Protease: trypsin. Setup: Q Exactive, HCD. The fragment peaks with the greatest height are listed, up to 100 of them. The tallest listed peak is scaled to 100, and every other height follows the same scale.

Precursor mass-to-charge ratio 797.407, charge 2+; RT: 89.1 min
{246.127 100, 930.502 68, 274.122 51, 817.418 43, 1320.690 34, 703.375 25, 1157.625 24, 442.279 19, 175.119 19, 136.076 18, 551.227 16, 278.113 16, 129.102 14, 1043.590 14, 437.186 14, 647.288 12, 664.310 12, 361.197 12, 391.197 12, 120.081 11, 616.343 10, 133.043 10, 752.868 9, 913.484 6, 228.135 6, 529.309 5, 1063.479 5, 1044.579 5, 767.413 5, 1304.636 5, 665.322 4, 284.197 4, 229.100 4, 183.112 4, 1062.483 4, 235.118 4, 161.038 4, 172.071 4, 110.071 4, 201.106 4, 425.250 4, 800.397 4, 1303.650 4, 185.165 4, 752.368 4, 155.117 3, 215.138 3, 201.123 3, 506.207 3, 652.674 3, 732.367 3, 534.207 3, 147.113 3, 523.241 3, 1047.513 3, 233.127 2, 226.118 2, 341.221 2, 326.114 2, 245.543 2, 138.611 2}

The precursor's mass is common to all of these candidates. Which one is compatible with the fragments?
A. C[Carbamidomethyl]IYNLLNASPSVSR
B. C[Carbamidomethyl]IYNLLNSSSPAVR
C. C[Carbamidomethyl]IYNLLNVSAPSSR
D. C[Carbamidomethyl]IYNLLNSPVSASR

Candidate B: C[Carbamidomethyl]IYNLLNSSSPAVR.

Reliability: very strong
Labelled peaks: y1 = 175.119 | y4 = 442.279 | y5 = 529.309 | y6 = 616.343 | y7 = 703.375 | y8 = 817.418 | y9 = 930.502 | y10 = 1043.590 | y11 = 1157.625 | y12 = 1320.690 | b2 = 274.122 | b3 = 437.186 | b4 = 551.227 | b5 = 664.310 | y4-NH3 = 425.250 | y8-NH3 = 800.397 | b4-NH3 = 534.207 | b5-NH3 = 647.288 | a1 = 133.043 | a2 = 246.127 | NL internal = 228.135 | YN internal = 278.113 | NLL internal = 341.221 | IYN internal = 391.197 | Y immonium = 136.076